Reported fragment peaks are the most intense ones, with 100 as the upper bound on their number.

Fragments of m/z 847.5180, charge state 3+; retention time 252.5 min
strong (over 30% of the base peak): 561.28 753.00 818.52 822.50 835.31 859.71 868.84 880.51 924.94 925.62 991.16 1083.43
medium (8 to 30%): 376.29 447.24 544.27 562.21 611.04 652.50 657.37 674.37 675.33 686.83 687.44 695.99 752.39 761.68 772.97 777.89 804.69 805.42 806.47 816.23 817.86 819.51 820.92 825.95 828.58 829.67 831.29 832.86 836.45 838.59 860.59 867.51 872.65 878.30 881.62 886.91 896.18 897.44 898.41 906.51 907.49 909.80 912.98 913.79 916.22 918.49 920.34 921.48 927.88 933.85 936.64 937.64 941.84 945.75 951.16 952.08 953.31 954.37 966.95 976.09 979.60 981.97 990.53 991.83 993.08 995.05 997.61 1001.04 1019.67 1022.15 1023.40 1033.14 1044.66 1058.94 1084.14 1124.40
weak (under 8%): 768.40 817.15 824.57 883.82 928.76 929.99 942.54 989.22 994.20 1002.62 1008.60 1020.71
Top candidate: (tmt)-TPIIIIPAATTSLITMLNAK(tmt) (confidence 0.90)
Modifications: a TMT 6/10/11-plex tag on the N-terminus and a TMT 6/10/11-plex tag on K20
Chemical formula: C111[13C]8H208N24[15N]2O31S
Monoisotopic mass: 2539.5429 Da
Precursor error: -4.2 ppm
Bonds covered: 8 of 19
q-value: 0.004
Source protein: Parafibromin (Cdc73, Q4V8C8)
Measured neutral mass: 2539.532 Da
Fragment matches: 376.29 = y1; 447.24 = y2; 544.27 = y3-NH3; 561.28 = y3; 562.21 = y3 iso1; 611.04 = b10++; 657.37 = y4-NH3; 674.37 = y4; 675.33 = y4 iso1; 805.42 = y5; 859.71 = b15-H2O++; 868.84 = b15++; 880.51 = b6; 881.62 = b6 iso1; 906.51 = y6; 907.49 = y6 iso1; 924.94 = b16-H2O++; 990.53 = b17++; 1002.62 = y7-NH3; 1083.43 = b19++

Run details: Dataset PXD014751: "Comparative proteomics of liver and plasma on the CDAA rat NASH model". Sample organism: Rattus norvegicus. Sample details: strain: Han Wistar (RjHan:WI); time: 12 weeks on diet; diet: CDAA and CSAA animals mixed in one TMT plex. Enzyme used for proteolysis: trypsin. Fragment spectra were generated by CID and measured on Orbitrap Fusion Lumos. Fragments were measured at unit resolution, so match them within 0.5 m/z.